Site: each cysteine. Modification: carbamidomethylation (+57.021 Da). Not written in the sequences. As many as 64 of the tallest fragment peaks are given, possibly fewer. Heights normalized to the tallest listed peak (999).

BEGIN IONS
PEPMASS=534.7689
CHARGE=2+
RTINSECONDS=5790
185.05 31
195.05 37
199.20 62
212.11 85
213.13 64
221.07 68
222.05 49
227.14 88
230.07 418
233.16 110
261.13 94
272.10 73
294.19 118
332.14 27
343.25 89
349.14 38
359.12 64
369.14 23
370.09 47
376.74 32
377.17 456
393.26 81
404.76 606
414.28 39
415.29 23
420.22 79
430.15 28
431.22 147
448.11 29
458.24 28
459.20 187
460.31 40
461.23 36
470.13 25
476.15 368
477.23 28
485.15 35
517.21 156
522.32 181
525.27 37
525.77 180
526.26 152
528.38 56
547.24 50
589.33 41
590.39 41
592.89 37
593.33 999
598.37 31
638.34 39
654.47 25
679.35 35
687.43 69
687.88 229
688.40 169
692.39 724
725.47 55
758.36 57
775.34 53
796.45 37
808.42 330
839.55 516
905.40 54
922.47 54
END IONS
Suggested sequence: DNFVAEVFK [0.99]
Modified residues: none
Protein match: Valine--tRNA ligase, mitochondrial (AB1Y20_001147, A0AB34KA75)
Location: 476-484
Organism: Prymnesium parvum
Measured neutral mass: 1067.523 Da
Order not fixed by the main ion series: D1-N2
Peak assignments: 212.11 [b(2)-18]; 230.07 [b(2)]; 294.19 [y(2)]; 349.14 [a(3)]; 359.12 [b(3)-18]; 377.17 [b(3)]; 393.26 [y(3)]; 420.22 [y(7)^2]; 458.24 [b(4)-18]; 459.20 [b(4)-17]; 460.31 [b(4)-17 iso1]; 476.15 [b(4)]; 522.32 [y(4)]; 525.77 [parent-18^2]; 547.24 [b(5)]; 593.33 [y(5)]; 692.39 [y(6)]; 758.36 [b(7)-17]; 775.34 [b(7)]; 839.55 [y(7)]; 905.40 [b(8)-17]; 922.47 [b(8)]

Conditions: The sample was obtained from Prymnesium parvum. Experimental condition: strain: 12B1; material: lyophilized cell pellet; extract: tryptic peptides (urea/SDS lysate). Enzyme used for proteolysis: trypsin. Instrument: Orbitrap Fusion (fragmentation by CID). Expect fragment mass errors of up to 0.5 m/z.